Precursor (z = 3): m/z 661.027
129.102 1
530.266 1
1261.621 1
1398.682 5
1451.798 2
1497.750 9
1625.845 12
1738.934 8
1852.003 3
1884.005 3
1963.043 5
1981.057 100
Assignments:
ion	m/z
y5	530.266
y11	1261.621
y12	1398.682
y13	1497.750
y14	1625.845
y15	1738.934
y16	1852.003
b12	1451.798
precursor	1981.057
Hits:
1) [Acetyl]-SILKVHAREIFDSRGNP (good, 90%)
Modified residues: acetylation on the N-terminus | Molecular formula: C87H141N27O26 | Matched intensity: 94%

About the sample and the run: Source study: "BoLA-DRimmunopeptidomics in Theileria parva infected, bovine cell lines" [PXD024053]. Taxonomy: Bos taurus. Note that the peptides were measured with no protease digestion.